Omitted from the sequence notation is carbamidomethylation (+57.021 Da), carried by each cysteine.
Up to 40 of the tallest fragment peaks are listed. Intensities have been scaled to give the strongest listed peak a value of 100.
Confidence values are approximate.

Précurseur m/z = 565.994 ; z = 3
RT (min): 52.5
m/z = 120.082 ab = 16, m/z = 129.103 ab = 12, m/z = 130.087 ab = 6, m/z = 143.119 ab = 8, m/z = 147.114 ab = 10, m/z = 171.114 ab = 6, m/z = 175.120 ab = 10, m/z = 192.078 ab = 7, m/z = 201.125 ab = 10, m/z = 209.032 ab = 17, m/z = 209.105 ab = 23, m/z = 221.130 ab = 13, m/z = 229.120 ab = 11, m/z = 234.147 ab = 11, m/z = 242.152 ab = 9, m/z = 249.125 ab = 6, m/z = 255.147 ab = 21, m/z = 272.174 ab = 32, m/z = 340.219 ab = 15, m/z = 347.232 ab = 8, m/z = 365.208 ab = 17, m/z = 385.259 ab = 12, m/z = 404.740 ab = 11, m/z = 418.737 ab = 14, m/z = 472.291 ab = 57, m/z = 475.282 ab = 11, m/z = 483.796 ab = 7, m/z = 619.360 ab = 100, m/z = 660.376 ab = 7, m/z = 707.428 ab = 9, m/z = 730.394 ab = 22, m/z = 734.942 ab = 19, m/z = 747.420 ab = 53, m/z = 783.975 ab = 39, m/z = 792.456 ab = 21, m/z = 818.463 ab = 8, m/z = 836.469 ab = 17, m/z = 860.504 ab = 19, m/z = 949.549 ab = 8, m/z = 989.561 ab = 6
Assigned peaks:
  175.120 y1
  272.174 y2
  385.259 y3
  472.291 y4
  619.360 y5
  747.420 y6
  860.504 y7
  209.105 b2
  707.428 b7
  836.469 b8
  418.737 b8++
  949.549 b9
  475.282 b9++
  255.147 y2-NH3
  730.394 y6-NH3
  365.208 y6-H2O++
  818.463 b8-H2O
  143.119 int. IG-CO
  171.114 int. IG
  201.125 int. SI
  242.152 int. LQ
  120.082 F immonium
Rank 1: AHKSIGLELQFSIPR, probability 99%
Modifications: none
Protein's organism: Homo sapiens

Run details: The biological material was derived from Homo sapiens. For digestion, trypsin was used. The method of fragmentation was HCD.